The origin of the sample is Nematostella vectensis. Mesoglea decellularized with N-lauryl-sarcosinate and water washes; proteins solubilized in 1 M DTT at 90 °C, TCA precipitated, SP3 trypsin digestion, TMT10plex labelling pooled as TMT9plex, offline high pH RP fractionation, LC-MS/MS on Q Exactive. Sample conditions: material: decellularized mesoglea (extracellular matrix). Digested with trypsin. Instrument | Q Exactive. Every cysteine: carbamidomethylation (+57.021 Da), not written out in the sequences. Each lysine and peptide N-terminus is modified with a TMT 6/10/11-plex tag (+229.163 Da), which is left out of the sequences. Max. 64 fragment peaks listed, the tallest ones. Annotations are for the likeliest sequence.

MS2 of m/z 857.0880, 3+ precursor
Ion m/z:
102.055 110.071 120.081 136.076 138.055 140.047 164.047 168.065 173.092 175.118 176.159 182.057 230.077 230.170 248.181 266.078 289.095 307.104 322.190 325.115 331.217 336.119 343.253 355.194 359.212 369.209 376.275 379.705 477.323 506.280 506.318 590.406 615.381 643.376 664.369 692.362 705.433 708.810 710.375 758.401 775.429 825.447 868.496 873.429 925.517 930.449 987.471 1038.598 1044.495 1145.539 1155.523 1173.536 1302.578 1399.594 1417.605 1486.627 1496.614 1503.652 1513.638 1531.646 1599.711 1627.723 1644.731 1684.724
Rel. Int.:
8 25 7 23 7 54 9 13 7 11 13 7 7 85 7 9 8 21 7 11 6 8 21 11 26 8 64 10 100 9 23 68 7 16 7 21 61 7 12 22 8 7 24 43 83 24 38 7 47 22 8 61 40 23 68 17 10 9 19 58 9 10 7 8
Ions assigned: 376.28 is y1 +K | 477.32 is y2 +T | 590.41 is y3 +I | 705.43 is y4 +D | 868.50 is y5 +Y | 925.52 is y6 +G | 1038.60 is y7 +L | 343.25 is b1 +L | 506.32 is b2 +Y | 643.38 is b3 +H | 322.19 is b3²⁺ | 758.40 is b4 +D | 379.71 is b4²⁺ | 873.43 is b5 +D | 930.45 is b6 +G | 987.47 is b7 +G | 1044.50 is b8 +G | 1173.54 is b9 +E | 1302.58 is b10 +E | 1417.61 is b11 +D | 1531.65 is b12 +N | 1644.73 is b13 +L | 1155.52 is b9-H2O | 1399.59 is b11-H2O | 1513.64 is b12-H2O | 1684.72 is b14-NH3 | 615.38 is a3 | 1145.54 is a9 | 1503.65 is a12 | 230.08 is internal-DN | 336.12 is internal-GYD | 102.06 is imm. E | 110.07 is imm. H | 136.08 is imm. Y | 230.17 is tag ion
Ranking:
1) LYHDDGGGEEDNLGYDITK	99%
PTMs: only the fixed ones
Monoisotopic mass: 2568.2386 Da
Bonds covered: 18 of 18
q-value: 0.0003
Residues the ladder does not order: none